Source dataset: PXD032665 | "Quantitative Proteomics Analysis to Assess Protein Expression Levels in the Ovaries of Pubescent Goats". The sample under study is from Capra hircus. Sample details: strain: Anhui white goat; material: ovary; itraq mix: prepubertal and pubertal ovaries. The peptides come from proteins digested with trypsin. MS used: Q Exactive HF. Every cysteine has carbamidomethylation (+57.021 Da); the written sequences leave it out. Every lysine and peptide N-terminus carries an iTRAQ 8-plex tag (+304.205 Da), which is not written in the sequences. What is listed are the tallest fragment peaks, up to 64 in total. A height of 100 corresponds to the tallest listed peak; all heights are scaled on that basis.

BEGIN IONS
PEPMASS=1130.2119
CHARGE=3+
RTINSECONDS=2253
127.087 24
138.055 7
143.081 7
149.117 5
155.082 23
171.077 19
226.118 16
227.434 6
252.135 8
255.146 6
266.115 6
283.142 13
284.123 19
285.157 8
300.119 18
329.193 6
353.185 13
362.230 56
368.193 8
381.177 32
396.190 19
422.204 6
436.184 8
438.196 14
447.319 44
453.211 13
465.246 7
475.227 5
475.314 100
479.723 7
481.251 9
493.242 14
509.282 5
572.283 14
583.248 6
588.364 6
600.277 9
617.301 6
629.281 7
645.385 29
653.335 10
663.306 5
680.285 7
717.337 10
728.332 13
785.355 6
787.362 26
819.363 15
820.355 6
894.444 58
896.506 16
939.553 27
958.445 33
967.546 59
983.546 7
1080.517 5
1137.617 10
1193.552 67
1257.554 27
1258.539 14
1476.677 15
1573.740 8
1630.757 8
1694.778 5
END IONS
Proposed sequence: GLP(+15.99)GPPGAP(+15.99)GPQGFQGPPGEP(+15.99)GEP(+15.99)GASGPM(+15.99)GPR 0.25; GLP(+15.99)GPPGAP(+15.99)GPQGFQGPPGEP(+15.99)GEP(+15.99)GASGP(+15.99)MGPR 0.10
Too few site-determining ions to place the modification firmly.
Measured neutral mass: 3387.614 Da
Annotation (top candidate):
329.193 y3 +GPR
717.337 y7
958.445 y10 +P(+15.99)GA
479.723 y10 2+
1257.554 y13 +P(+15.99)GE
629.281 y13 2+
819.363 y17 2+
1694.778 y18 +G
362.230 b1 +G
475.314 b2 +L
588.364 b3 +P(+15.99)
645.385 b4 +G
896.506 b7 +PPG
967.546 b8 +A
1137.617 b10 +P(+15.99)G
255.146 y2-NH3
509.282 y5-CH4SO
653.335 y7-CH4SO
894.444 y10-CH4SO
1193.552 y13-CH4SO
787.362 y17-CH4SO 2+
447.319 a2
939.553 a8
127.087 internal-GP-CO
143.081 internal-P(+15.99)G-CO
155.082 internal-GP
171.077 internal-P(+15.99)G
226.118 internal-PQ
252.135 internal-GPP
266.115 internal-PGE-H2O
284.123 internal-PGE
300.119 internal-GEP(+15.99)
381.177 internal-PPGE
396.190 internal-P(+15.99)GPQ
422.204 internal-P(+15.99)GPPG
453.211 internal-P(+15.99)GPQG
493.242 internal-P(+15.99)GPPGA
600.277 internal-P(+15.99)GPQGF